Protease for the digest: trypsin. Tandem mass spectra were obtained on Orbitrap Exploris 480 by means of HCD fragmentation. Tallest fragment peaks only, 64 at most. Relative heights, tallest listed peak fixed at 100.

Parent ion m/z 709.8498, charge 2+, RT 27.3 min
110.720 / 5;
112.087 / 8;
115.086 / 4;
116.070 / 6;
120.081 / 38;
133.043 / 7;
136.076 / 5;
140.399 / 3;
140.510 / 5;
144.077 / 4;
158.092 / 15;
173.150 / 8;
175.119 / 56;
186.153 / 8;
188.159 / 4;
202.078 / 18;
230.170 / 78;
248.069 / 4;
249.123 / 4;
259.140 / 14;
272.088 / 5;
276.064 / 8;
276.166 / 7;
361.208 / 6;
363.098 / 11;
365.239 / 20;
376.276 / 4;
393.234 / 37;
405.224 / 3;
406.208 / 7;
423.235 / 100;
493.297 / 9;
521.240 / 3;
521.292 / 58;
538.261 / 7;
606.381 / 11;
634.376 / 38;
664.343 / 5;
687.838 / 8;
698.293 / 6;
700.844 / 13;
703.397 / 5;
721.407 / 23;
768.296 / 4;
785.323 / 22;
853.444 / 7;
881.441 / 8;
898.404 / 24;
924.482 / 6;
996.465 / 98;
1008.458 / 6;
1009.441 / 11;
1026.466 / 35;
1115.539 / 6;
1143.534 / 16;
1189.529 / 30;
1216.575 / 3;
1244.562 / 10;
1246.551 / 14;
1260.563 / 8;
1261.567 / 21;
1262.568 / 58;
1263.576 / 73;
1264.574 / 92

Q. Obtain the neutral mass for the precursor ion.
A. 1417.685 Da, which is the difference m/z − 1.00728 multiplied by 2.

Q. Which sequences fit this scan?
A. (tmt)-YQISC(cam)DFTR (confidence 99%)

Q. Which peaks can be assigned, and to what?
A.
423.235 → y3
996.465 → b6
230.170 → whole tag
521.292 → b2
175.119 → y1
120.081 → immonium F
634.376 → b3
393.234 → b1
1026.466 → y8
898.404 → y7
721.407 → b4
785.323 → y6
365.239 → a1
1143.534 → b7
158.092 → y1-NH3
259.140 → y2-NH3
700.844 → precursor-H2O²⁺
606.381 → a3
363.098 → internal-SC(cam)D
1009.441 → y8-NH3
493.297 → a2
276.064 → internal-C(cam)D
881.441 → b5
112.087 → immonium R-NH3
276.166 → y2
133.043 → immonium C(cam)
406.208 → y3-NH3
538.261 → y4
853.444 → a5
698.293 → y5
1008.458 → y8-H2O
1115.539 → a7
703.397 → b4-H2O
136.076 → immonium Y
249.123 → internal-FT
768.296 → y6-NH3
248.069 → internal-SC(cam)
405.224 → y3-H2O
521.240 → y4-NH3

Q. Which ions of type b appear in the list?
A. b1, b2, b3, b4, b5, b6 and b7.

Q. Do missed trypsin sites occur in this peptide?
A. Count: 0.